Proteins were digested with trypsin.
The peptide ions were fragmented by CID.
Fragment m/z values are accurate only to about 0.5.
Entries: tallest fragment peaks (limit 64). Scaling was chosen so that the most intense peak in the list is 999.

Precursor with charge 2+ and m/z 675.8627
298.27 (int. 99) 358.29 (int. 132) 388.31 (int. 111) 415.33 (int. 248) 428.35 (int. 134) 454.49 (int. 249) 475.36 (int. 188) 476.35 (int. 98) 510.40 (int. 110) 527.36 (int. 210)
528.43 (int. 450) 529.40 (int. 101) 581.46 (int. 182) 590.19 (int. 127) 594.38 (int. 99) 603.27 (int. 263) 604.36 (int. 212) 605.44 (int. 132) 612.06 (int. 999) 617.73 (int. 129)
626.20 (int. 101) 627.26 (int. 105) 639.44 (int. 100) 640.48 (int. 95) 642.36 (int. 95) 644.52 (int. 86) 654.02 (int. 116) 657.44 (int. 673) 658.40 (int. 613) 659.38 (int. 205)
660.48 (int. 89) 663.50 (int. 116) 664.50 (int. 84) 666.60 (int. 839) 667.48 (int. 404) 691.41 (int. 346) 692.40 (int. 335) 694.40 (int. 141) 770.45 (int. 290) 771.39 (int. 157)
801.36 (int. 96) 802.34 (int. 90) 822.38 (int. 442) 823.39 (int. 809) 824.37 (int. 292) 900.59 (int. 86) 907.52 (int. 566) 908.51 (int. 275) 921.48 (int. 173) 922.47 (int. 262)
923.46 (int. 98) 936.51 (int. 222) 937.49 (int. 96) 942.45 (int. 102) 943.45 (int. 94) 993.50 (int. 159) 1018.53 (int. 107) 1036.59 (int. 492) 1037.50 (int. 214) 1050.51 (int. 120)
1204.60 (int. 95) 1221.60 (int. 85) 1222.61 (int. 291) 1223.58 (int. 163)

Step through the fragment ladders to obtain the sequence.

Precursor: m/z 675.8627; charge: 2+; neutral mass: 1349.711 Da.

The y series goes from the C-terminus, and its starting value is water plus a proton (19.018):
y 358.29: +339.27 = a stretch of undetermined residues
y 415.33: +57.04 = G
y 528.43: +113.10 = L/I
y 657.44: +129.01 = E
y 770.45: +113.01 = L/I
y 907.52: +137.07 = H
y 1036.59: +129.07 = E
y 1222.61: +186.02 = W
Spacing between the final y ion and MH+: 128.11 = K/Q

b ladder (N-terminus first), start = proton (1.007):
b 694.40: +693.39 = a stretch of undetermined residues
b 823.39: +128.99 = E
b 936.51: +113.12 = L/I
b 993.50: +56.99 = G
b 1204.60: +211.10 = a mass that would fit N + P
MH+ - H2O - last b ion: 128.11 = K/Q

Reading, N- to C-terminus: (K/Q)WEHLELG{211.10}(K/Q) (unresolved stretches are given as masses). Any L could be I.

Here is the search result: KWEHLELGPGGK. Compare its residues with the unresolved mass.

211.10 Da is PGG, whose residues add up to 211.096.
The whole peptide comes to 1349.709 Da, against 1349.711 measured.

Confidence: secure
Peak annotations: 298.27: b2-NH3+; 358.29: y4+; 415.33: y5+; 454.49: y9++; 528.43: y6+; 529.40: y6+ M+1; 612.06: y11++; 657.44: y7+; 666.60: precursor-H2O++; 694.40: b5+; 770.45: y8+; 771.39: y8+ M+1; 823.39: b6+; 824.37: b6+ M+1; 907.52: y9+; 908.51: y9+ M+1; 936.51: b7+; 937.49: b7+ M+1; 993.50: b8+; 1018.53: y10-H2O+; 1036.59: y10+; 1037.50: y10+ M+1; 1204.60: b11+; 1222.61: y11+; 1223.58: y11+ M+1